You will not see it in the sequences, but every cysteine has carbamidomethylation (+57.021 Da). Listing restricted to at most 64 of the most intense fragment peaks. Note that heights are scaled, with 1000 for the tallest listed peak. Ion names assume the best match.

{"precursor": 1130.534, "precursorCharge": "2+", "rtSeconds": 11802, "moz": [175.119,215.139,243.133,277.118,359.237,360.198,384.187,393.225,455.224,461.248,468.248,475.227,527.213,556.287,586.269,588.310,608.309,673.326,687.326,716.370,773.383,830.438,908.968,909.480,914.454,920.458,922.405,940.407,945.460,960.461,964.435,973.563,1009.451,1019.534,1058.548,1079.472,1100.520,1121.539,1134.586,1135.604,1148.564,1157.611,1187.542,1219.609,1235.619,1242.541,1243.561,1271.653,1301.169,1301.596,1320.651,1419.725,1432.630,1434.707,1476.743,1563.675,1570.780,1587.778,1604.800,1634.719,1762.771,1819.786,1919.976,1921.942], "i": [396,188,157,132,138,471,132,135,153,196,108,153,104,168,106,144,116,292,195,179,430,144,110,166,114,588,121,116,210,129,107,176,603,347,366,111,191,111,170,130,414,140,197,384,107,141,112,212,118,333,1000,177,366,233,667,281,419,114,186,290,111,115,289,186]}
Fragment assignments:
m/z 175.119: y1 +R
m/z 360.198: y3 +GQ
m/z 475.227: y4 +D
m/z 588.310: y5 +L
m/z 716.370: y7 +GA
m/z 773.383: y8 +G
m/z 920.458: y9 +F
m/z 1019.534: y10 +V
m/z 1148.564: y11 +E
m/z 1219.609: y12 +A
m/z 1320.651: y13 +T
m/z 1419.725: y14 +V
m/z 1476.743: y15 +G
m/z 1604.800: y16 +Q
m/z 527.213: b4
m/z 940.407: b8
m/z 1587.778: y16-NH3
m/z 922.405: b8-H2O
m/z 277.118: int FE
Ranking: {"YSFEQ[Deamidated]QGVTAEVFGGALDGQR": "about even, 60%", "YSFEQQGVTAEVFGGALDGQR via the M+1 peak": "less likely, 35%"}
Neutral mass: 2259.053 Da

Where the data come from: Experimental condition: organism: Synechococcus; treatment: uninfected. Proteins were proteolysed with trypsin. Spectra were recorded on Q Exactive using HCD fragmentation.